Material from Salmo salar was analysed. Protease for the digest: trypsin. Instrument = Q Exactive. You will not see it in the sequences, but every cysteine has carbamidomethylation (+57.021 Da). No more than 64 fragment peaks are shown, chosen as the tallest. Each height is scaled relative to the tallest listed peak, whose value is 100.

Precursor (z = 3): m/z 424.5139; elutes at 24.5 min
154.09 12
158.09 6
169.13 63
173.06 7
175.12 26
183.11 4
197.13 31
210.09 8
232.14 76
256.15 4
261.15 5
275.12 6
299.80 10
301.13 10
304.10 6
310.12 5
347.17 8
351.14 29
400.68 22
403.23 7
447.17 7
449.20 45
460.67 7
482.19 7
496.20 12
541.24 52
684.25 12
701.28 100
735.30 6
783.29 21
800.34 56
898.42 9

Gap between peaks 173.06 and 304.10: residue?
Subtraction gives 131.04, which matches the residue mass of methionine (M) (131.04).

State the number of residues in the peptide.
Peptide length = 12 residues.

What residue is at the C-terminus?
Arginine, written R.

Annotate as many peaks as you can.
158.09 [y1-NH3] | 169.13 [internal-PV-CO] | 173.06 [b2] | 175.12 [y1] | 197.13 [internal-PV] | 232.14 [y2] | 304.10 [b3] | 310.12 [internal-GHD] | 347.17 [y3] | 351.14 [y6^2] | 400.68 [y7^2] | 449.20 [y8^2] | 541.24 [y5] | 684.25 [y6-NH3] | 701.28 [y6] | 800.34 [y7]

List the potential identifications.
* DGMAPVCGHDGR 99%

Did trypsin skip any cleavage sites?
Count: 0.